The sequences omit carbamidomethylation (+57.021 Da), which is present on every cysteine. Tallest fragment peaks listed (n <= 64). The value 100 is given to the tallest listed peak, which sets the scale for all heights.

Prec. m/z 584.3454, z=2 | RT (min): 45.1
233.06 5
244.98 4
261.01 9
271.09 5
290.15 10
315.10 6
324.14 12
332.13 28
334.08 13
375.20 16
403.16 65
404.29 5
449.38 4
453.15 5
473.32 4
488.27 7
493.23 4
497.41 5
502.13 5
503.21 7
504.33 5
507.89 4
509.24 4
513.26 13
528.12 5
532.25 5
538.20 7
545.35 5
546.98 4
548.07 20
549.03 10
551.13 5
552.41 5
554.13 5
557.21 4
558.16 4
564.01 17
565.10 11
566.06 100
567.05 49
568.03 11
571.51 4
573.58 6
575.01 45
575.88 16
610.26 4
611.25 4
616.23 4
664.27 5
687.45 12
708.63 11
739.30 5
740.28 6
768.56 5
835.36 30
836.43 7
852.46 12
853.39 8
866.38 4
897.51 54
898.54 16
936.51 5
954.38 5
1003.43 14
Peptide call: AAQPIGATLIGR [more likely than not]; or AAQPIGATLLGR [less likely]
These differ only by I and L, which have the same mass.
Measured neutral mass: 1166.676 Da
Annotated peaks for the first candidate: 271.09 b3, 513.26 y10 2+, 538.20 b6, 575.01 parent-H2O 2+, 687.45 y7, 897.51 y9, 898.54 y9 isotope, 936.51 b10

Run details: The enzyme used for digestion was trypsin. Fragmentation method: CID. MS2 resolution: low (0.5 m/z tolerance).